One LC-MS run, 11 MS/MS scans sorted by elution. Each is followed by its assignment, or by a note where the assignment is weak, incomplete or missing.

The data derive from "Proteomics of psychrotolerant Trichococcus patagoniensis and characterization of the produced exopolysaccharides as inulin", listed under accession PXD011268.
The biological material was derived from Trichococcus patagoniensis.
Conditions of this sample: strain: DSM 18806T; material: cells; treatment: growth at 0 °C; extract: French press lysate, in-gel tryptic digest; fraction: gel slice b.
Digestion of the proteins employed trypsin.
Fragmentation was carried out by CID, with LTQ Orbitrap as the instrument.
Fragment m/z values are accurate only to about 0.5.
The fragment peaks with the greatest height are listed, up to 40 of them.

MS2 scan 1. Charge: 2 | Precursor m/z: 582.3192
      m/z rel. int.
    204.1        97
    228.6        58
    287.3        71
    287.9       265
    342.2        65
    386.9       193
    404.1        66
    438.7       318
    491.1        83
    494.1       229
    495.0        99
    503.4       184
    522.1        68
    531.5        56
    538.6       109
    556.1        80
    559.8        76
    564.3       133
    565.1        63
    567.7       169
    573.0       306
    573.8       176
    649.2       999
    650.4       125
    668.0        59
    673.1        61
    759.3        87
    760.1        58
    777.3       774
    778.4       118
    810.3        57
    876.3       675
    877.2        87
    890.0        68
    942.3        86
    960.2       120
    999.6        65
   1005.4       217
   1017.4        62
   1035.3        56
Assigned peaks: 204.1: y2 | 404.1: y4 | 491.1: y5 | 649.2: y7 | 777.3: y8 | 876.3: y9 | 438.7: y9(2+) | 1005.4: y10 | 503.4: y10(2+) | 538.6: y11(2+) | 287.9: b3 | 386.9: b4 | 673.1: b7 | 960.2: b10 | 1017.4: b11 | 759.3: y8-18 | 494.1: y10-18(2+) | 942.3: b10-18 | 573.0: precursor-18(2+) | 778.4: y8 iso1 | 877.2: y9 iso1
Peptide call: SAEVKASSSLGK
Confidence in the match: almost certain, 99%
Could also be: none in contention
Mods: none
Precursor error: +3.8 ppm
Intensity explained: 76%
Cleavages seen: 9 of 11
Protein's organism: Trichococcus patagoniensis
Neutral mass: 1162.624 Da

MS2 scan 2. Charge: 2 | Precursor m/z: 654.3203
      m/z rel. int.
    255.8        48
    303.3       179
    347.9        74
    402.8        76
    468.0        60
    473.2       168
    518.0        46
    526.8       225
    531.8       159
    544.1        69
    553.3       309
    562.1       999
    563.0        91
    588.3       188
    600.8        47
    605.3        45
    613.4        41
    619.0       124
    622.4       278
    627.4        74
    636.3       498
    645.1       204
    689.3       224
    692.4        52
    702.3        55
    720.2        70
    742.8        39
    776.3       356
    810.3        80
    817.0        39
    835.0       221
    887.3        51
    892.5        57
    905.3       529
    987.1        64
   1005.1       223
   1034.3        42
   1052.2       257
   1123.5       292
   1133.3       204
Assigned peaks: 303.3: y2 | 473.2: y4 | 588.3: y5 | 689.3: y6 | 776.3: y7 | 905.3: y8 | 1052.2: y9 | 526.8: y9(2+) | 1123.5: y10 | 562.1: y10(2+) | 255.8: b3 | 619.0: b6 | 720.2: b7 | 835.0: b8 | 892.5: b9 | 1005.1: b10 | 1133.3: b11 | 887.3: y8-18 | 1034.3: y9-18 | 553.3: y10-18(2+) | 702.3: b7-18 | 817.0: b8-18 | 987.1: b10-18 | 645.1: precursor-18(2+)
Peptide call: AIAM(ox)ESTDGLQR
Confidence in the match: almost certain, 99%
Could also be: none in contention
Mods: oxidation on M4
Precursor error: +5.6 ppm
Intensity explained: 75%
Cleavages seen: 10 of 11
Protein's organism: Trichococcus patagoniensis
Neutral mass: 1306.626 Da

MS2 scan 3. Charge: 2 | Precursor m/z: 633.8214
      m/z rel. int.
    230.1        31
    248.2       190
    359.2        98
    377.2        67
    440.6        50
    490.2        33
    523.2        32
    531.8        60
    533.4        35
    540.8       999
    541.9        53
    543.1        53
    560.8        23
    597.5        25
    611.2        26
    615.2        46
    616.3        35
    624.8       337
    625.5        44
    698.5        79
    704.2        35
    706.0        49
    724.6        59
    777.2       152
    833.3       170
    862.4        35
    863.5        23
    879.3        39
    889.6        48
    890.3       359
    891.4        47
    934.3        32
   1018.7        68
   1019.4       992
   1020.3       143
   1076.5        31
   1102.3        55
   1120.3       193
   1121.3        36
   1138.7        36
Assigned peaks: 248.2: y2 | 377.2: y3 | 490.2: y4 | 540.8: y9(2+) | 777.2: b7 | 890.3: b8 | 1019.4: b9 | 1120.3: b10 | 359.2: a4 or y3-18 | 624.8: precursor-18(2+) | 891.4: b8 iso1 | 1020.3: b9 iso1 | 1121.3: b10 iso1
Peptide call: ADAERYAIETK
Confidence in the match: almost certain, 99%
Could also be: none in contention
Mods: none
Precursor error: +2.4 ppm
Intensity explained: 74%
Cleavages seen: 5 of 10
Protein's organism: Trichococcus patagoniensis
Neutral mass: 1265.628 Da

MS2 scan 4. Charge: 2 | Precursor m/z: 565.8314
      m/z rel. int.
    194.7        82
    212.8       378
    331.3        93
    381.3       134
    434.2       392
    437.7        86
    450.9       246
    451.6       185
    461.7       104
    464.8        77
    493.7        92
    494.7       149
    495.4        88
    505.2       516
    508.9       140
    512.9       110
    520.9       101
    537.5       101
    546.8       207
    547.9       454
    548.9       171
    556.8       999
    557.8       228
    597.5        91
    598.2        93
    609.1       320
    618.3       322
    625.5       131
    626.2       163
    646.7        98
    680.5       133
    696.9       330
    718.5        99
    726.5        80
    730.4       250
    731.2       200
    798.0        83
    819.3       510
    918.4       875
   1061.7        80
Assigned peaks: 434.2: y4 | 505.2: y5 | 618.3: y6 | 819.3: y8 | 918.4: y9 | 212.8: b2 | 626.2: b6 | 450.9: y9-18(2+) | 381.3: b4-18 | 726.5: a8 | 556.8: precursor-18(2+)
Peptide call: VIVSNIAGTTR
Confidence in the match: almost certain, 99%
Could also be: none in contention
Mods: none
Precursor error: +2.4 ppm
Intensity explained: 51%
Cleavages seen: 5 of 10
Protein's organism: Trichococcus patagoniensis
Neutral mass: 1129.648 Da

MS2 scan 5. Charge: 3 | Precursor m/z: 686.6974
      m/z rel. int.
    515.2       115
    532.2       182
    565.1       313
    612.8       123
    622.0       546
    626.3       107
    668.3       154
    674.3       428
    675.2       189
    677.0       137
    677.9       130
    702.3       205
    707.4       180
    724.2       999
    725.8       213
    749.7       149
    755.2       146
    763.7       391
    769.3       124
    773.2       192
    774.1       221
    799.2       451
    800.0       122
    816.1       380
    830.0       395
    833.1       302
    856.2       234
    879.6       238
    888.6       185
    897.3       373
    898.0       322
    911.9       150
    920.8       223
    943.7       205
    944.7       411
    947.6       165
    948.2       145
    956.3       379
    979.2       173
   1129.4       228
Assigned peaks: 532.2: y5 | 702.3: y7 | 816.1: y8 | 1129.4: b10 | 565.1: b10(2+) | 622.0: b11(2+) | 707.4: b13(2+) | 763.7: b14(2+) | 799.2: b15(2+) | 856.2: b16(2+) | 920.8: b17(2+) | 956.3: b18(2+) | 515.2: y5-17 | 612.8: b11-18(2+) | 911.9: b17-18(2+) | 947.6: b18-18(2+)
Peptide call: RIPANIDYDAINGIANEAK
Confidence in the match: almost certain, 99%
Could also be: none in contention
Mods: none
Precursor error: +7.9 ppm
Intensity explained: 41%
Cleavages seen: 9 of 18
Protein's organism: Trichococcus patagoniensis
Neutral mass: 2057.070 Da

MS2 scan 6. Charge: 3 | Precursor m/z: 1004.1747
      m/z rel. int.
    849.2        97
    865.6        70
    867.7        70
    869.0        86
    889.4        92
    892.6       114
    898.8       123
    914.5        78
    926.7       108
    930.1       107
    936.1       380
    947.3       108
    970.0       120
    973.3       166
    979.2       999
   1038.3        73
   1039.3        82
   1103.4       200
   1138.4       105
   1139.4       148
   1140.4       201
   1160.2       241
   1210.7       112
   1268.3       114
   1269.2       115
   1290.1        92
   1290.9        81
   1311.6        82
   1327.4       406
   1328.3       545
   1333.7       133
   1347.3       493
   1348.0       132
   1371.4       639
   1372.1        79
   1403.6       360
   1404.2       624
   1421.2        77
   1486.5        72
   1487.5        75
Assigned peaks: 926.7: y17(2+) | 1327.4: y24(2+) | 1371.4: y25(2+) | 914.5: y25(3+) | 930.1: b17(2+) | 1103.4: b20(2+) | 1160.2: b21(2+) | 1210.7: b22(2+) | 1268.3: b23(2+) | 1311.6: b24(2+) | 1347.3: b25(2+) | 898.8: b25(3+) | 1404.2: b26(2+) | 936.1: b26(3+) | 1333.7: y13-18 | 1038.3: b19-18(2+)
Peptide call: GLVSPDM(ox)LTNDIQMKKAM(ox)SIITDSAIEG
Confidence in the match: about even, 40%
Could also be: GLVSPDMLTNDIQM(ox)KKAM(ox)SIITDSAIEG - less likely, 30%; GLVSPDM(ox)LTNDIQM(ox)KKAMSIITDSAIEG - less likely, 20%
Same sequence; the site is what is uncertain.
Protein's organism: Trichococcus patagoniensis
Neutral mass: 3009.502 Da

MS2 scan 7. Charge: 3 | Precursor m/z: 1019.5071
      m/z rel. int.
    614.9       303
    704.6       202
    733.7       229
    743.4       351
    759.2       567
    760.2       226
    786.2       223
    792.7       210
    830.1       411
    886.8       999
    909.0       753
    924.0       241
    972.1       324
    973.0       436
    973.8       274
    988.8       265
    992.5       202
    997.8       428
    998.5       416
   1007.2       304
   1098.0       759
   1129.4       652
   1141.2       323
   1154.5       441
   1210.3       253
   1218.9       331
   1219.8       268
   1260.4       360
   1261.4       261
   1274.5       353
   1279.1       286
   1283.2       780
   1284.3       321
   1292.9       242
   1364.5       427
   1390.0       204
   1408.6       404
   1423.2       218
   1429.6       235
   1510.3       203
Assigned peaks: 1210.3: y11 | 1408.6: y13 | 786.2: y14(2+) | 1364.5: y26(2+) | 743.4: b15(2+) | 924.0: b18(2+) | 1390.0: b27(2+)
Peptide call: NDVIKALGDNM(ox)GVAAYPTIDFGSGEVQMK
Confidence in the match: about even, 60%
Could also be: none in contention
Neutral mass: 3055.499 Da

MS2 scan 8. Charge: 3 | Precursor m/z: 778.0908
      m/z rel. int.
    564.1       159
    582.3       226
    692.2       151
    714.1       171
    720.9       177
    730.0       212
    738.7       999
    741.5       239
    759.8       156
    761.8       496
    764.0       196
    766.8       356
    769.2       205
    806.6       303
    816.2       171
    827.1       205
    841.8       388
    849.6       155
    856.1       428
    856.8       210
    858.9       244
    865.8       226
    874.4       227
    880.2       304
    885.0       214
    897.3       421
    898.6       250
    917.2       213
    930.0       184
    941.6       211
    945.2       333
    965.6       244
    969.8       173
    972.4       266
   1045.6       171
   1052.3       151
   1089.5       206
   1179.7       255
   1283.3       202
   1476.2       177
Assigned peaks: 969.8: y9 | 885.0: y16(2+) | 941.6: y17(2+) | 564.1: b5 | 692.2: b6 | 738.7: b13(2+) | 816.2: b15(2+) | 972.4: b18(2+) | 741.5: y7-18 | 730.0: b13-18(2+)
Peptide call: SSEFLQSQLQTNLPGLTVTLR
Confidence in the match: highly likely, 90%
Could also be: none in contention
Mods: none
Precursor error: +3.1 ppm
Intensity explained: 27%
Cleavages seen: 7 of 20
Protein's organism: Trichococcus patagoniensis
Neutral mass: 2331.251 Da

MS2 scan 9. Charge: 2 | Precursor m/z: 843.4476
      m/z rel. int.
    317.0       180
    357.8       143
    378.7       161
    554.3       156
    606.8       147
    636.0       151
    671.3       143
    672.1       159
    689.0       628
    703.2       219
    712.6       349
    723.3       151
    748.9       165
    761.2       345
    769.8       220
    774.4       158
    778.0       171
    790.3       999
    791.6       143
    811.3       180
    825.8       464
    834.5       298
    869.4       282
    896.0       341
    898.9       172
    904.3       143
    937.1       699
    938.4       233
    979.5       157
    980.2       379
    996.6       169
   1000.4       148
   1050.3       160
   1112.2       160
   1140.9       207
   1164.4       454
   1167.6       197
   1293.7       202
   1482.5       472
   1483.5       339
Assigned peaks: 317.0: y3 | 689.0: y6 | 790.3: y7 | 937.1: y8 | 1050.3: y9 | 1164.4: y10 | 1293.7: y11 | 778.0: y13(2+) | 636.0: b5 | 748.9: b6 | 896.0: b7 | 1482.5: b12 | 671.3: y6-18 | 672.1: y6-17 | 980.2: b8-17 | 834.5: precursor-18(2+) | 1483.5: b12 iso1
Peptide call: MNFENLFTPFKIGK
Confidence in the match: almost certain, 99%
Could also be: none in contention
Mods: none
Precursor error: +9.5 ppm
Intensity explained: 56%
Cleavages seen: 9 of 13
Protein's organism: Trichococcus patagoniensis
Neutral mass: 1684.881 Da

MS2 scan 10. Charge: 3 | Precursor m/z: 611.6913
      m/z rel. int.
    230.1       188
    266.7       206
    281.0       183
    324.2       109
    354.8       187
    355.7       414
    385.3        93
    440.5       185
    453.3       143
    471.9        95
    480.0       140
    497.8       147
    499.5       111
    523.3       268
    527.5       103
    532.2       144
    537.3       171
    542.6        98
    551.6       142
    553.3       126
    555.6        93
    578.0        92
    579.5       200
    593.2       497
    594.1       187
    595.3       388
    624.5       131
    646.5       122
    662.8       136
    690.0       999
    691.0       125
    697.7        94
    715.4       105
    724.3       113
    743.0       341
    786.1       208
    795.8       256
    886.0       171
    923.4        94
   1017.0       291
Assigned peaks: 537.3: y4 | 624.5: y5 | 646.5: y12(2+) | 690.0: y13(2+) | 499.5: b10(2+) | 324.2: b3-18 | 595.3: b6-18
Peptide call: EIVISALEAALVSAYKR
Confidence in the match: highly likely, 90%
Could also be: none in contention
Mods: none
Precursor error: +6.2 ppm
Intensity explained: 26%
Cleavages seen: 5 of 16
Protein's organism: Trichococcus patagoniensis
Neutral mass: 1832.052 Da

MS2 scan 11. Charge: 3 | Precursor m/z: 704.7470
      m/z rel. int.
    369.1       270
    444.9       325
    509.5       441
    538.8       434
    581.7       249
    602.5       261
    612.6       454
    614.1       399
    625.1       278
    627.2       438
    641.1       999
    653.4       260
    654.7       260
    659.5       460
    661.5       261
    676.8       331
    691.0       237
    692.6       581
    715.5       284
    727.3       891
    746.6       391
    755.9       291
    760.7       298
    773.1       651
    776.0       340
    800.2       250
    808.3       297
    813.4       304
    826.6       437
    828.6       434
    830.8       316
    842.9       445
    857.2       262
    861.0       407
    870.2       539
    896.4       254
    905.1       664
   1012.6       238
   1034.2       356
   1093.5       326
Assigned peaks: 602.5: y5 | 659.5: y6 | 444.9: y9(2+) | 676.8: b13(2+) | 727.3: b14(2+) | 755.9: b15(2+) | 813.4: b16(2+) | 870.2: b17(2+) | 896.4: b18-18(2+)
Peptide call: VKTNPVLIVLFGATGDLAQR
Confidence in the match: highly likely, 90%
Could also be: none in contention
Mods: none
Precursor error: +4.2 ppm
Intensity explained: 23%
Cleavages seen: 6 of 19
Protein's organism: Trichococcus patagoniensis
Neutral mass: 2111.219 Da